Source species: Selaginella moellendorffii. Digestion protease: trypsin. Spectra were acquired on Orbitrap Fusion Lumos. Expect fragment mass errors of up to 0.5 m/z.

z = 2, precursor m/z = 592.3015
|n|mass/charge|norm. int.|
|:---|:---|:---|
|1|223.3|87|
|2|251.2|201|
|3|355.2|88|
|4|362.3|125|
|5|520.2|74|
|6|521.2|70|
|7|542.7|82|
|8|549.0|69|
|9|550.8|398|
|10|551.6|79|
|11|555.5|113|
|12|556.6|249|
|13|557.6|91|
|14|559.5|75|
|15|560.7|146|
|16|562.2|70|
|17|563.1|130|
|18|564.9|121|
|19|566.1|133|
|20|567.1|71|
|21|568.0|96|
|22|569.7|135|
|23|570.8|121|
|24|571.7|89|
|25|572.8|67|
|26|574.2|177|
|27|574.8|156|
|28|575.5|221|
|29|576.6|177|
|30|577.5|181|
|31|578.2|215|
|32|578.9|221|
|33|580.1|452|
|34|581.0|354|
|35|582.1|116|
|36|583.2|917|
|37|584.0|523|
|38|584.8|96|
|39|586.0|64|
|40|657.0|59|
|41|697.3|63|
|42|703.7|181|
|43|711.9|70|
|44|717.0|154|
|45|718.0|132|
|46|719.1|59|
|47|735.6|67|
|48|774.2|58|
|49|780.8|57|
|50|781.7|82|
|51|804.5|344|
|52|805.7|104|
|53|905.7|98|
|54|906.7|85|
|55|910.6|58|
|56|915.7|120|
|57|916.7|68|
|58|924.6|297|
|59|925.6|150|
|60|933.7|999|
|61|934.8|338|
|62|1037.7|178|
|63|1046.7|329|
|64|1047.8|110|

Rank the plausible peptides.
{"HLETGAGEELK": "very high"}

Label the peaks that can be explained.
575.5: y5
703.7: y7 +GA
804.5: y8 +T
933.7: y9 +E
1046.7: y10 +L
251.2: b2 +HL
924.6: b9
1037.7: b10 +L
915.7: y9-H2O
362.3: b3-H2O
223.3: a2
583.2: p-H2O 2+
805.7: y8 M+1
925.6: b9 M+1
934.8: y9 M+1
1047.8: y10 M+1